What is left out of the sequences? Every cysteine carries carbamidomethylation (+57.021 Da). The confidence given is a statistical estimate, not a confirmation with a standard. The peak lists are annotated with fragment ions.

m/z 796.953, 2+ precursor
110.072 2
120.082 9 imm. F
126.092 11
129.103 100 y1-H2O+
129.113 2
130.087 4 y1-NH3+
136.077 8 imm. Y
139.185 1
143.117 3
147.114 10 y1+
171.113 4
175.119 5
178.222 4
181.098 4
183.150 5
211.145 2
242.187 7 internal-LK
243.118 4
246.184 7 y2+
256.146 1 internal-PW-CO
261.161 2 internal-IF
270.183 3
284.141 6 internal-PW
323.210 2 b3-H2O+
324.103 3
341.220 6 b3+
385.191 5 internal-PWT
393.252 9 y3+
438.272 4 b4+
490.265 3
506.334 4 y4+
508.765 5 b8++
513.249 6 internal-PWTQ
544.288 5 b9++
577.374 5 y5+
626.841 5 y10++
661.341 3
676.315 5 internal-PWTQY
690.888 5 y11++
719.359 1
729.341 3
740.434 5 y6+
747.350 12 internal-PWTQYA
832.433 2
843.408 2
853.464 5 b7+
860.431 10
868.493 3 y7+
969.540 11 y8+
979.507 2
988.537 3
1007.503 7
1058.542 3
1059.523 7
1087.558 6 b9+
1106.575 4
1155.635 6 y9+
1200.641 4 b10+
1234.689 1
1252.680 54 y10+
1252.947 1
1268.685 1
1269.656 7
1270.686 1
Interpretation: [+42.0106]-GLKPWTQYAIFVK (80%)

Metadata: Peptides were fragmented with HCD and the spectra were recorded on Orbitrap Fusion ETD. Material: synthetic peptides.